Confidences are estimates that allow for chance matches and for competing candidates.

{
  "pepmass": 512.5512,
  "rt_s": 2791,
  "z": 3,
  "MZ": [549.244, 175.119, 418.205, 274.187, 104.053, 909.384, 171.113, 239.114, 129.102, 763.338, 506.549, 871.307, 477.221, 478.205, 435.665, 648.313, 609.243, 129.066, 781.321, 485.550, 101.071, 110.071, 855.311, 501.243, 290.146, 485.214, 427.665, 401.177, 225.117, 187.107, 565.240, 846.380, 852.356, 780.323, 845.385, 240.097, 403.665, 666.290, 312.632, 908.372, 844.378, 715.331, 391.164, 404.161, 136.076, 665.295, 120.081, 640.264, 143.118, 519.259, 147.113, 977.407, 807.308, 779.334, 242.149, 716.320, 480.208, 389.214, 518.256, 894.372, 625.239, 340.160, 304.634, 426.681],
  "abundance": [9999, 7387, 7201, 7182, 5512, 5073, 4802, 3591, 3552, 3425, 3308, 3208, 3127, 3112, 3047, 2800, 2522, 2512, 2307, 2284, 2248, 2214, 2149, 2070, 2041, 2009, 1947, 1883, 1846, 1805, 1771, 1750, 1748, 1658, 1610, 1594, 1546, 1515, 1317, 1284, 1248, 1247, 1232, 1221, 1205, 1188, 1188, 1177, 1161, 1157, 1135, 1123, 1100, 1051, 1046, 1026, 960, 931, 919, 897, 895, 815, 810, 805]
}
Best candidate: QQTHM[+15.9949]MDVMQDR [more likely than not, 80%] or QQTHMM[+15.9949]DVMQDR [less likely, 15%]
Organism: Macaca mulatta
Measured neutral mass: 1534.632 Da
Assigned peaks for the leading candidate: 101.071 -> a_1, 104.053 -> imm(M), 110.071 -> imm(H), 175.119 -> y_1, 239.114 -> b_2-H2O, 240.097 -> b_2-NH3, 290.146 -> y_2, 312.632 -> b_5-H2O++, 340.160 -> b_3-H2O, 401.177 -> y_3-NH3, 418.205 -> y_3, 435.665 -> b_7-H2O++, 477.221 -> b_4-H2O, 478.205 -> b_4-NH3, 506.549 -> p-H2O+++, 549.244 -> y_4, 625.239 -> b_5-NH3, 640.264 -> y_10++, 648.313 -> y_5, 763.338 -> y_6, 871.307 -> b_7-NH3, 894.372 -> y_7

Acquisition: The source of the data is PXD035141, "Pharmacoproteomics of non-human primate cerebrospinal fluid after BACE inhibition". Organism(s): Macaca mulatta. Pharmacoproteomics of rhesus macaque cerebrospinal fluid after a single oral dose of the BACE inhibitor MBI-4 or vehicle, to find in vivo BACE1 substrates. CSF was sampled before dosing and at 12 and 24 h after dosing, with three animals per dose level. The sample: material: cerebrospinal fluid. Peptides were generated by digestion with trypsin. The instrument in this experiment was Q Exactive; ions were fragmented by HCD.